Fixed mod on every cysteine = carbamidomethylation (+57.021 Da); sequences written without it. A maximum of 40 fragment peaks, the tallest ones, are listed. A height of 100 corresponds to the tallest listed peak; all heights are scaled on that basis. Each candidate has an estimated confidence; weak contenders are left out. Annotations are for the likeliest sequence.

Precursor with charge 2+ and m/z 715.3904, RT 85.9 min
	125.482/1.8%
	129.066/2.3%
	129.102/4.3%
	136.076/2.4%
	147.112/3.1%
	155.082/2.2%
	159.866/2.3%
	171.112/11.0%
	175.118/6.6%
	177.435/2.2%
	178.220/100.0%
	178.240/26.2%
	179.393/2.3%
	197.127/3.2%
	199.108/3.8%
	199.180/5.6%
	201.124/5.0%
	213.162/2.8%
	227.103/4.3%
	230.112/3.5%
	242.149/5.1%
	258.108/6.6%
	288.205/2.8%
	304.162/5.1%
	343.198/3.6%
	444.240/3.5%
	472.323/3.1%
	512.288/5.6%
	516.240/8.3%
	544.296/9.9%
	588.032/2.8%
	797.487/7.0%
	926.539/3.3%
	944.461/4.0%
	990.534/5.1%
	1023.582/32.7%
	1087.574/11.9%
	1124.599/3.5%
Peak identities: 175.118 -> y_1, 288.205 -> y_2, 472.323 -> y_4, 990.534 -> y_8, 1087.574 -> y_9, 544.296 -> y_9++, 171.112 -> b_2, 242.149 -> b_3, 343.198 -> b_4, 797.487 -> y_7-CH4SO, 1023.582 -> y_9-CH4SO
Rank 1: LGATPEEM[Oxidation]LALIR [high, 99%]
Mods: oxidation on M8; Chemical formula: C62H108N16O20S; Bond coverage: 7 of 12; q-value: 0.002; Order taken from the database: L1-G2, E6-L9, A10-L11

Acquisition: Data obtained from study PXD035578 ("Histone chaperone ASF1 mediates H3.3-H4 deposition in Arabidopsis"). Species of origin: Arabidopsis thaliana. Conditions of this sample: strain: Col-0; method: IP-MS, 140 min gradient, Orbitrap. Digestion: trypsin. Fragmentation = HCD.